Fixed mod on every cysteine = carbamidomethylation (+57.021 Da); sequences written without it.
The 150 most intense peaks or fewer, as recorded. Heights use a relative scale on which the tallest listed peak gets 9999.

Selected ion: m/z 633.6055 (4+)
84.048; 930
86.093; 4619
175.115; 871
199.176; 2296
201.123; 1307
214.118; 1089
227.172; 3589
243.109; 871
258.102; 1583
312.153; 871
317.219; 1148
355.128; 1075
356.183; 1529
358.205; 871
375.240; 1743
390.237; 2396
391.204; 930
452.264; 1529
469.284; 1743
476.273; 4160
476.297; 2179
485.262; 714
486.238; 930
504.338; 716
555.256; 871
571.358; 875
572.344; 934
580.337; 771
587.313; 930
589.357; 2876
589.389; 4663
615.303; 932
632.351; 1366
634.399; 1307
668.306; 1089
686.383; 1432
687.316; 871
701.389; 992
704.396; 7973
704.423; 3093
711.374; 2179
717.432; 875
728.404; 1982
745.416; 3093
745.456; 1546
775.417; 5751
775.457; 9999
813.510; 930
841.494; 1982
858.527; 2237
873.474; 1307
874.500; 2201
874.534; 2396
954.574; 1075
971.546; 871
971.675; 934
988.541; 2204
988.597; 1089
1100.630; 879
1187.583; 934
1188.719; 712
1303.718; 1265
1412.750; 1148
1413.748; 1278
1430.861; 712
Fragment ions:
mz,ion
175.115,y1 +R
375.240,y3 +SL
476.273,y4 +T
589.357,y5 +L
704.396,y6 +D
775.417,y7 +A
874.500,y8 +V
988.541,y9 +N
1303.718,y12 +DSL
227.172,b2 +II
390.237,b3 +Y
745.416,b6 +LNQ
858.527,b7 +L
358.205,y3-NH3
571.358,y5-H2O
572.344,y5-NH3
686.383,y6-H2O
971.546,y9-NH3
728.404,b6-NH3
841.494,b7-NH3
954.574,b8-NH3
1412.750,b12-H2O
1413.748,b12-NH3
199.176,a2
717.432,a6
201.123,int SL
214.118,int NV
243.109,int NQ
Leading candidate: IIYLNQLLQEDSLNVADLTSLR
Confidence: 99%
Alternative assignments: none found
Modifications: none | Calculated mass: 2530.3643 Da | Share of listed intensity explained: 49% | Bond coverage: 13 of 21 | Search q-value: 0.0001 | From protein: Proteasome activator complex subunit 2 (PSME2, Q9UL46) | Protein positions: 40-61 | Species: Homo sapiens | Precursor neutral mass: 2530.393 Da

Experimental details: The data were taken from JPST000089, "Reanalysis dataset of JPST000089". Organism of origin: Homo sapiens. Fibroblast protein digest analysed without prefractionation on a 2 m monolithic silica C18 capillary column, TripleTOF 5600; searched with ProteinPilot, X!Tandem and Comet against UniProt/Swiss-Prot human, 1% FDR by target-decoy. The sample: strain: TIG-120; material: dermal fibroblast cells. The proteins underwent trypsin digestion. Acquired on TripleTOF 5600.